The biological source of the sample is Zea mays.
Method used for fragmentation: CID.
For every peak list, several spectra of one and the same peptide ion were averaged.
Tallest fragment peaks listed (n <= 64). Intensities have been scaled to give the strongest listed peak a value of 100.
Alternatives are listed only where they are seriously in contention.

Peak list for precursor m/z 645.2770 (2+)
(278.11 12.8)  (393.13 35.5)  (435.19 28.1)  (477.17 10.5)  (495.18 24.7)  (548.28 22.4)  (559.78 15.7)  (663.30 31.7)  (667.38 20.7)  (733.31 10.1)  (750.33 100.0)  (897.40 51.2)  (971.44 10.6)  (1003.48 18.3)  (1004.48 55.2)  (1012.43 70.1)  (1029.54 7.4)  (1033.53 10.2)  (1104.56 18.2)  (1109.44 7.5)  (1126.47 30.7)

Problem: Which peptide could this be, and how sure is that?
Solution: YNDFSDLC(cam)QK 99%

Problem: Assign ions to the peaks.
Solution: 278.11 b2; 393.13 b3; 435.19 y3; 548.28 y4; 663.30 y5; 733.31 y6-NH3; 750.33 y6; 897.40 y7; 1012.43 y8; 1109.44 y9-NH3; 1126.47 y9

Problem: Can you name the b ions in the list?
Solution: b2 and b3.

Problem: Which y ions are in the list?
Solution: y3, y4, y5, y6, y7, y8 and y9.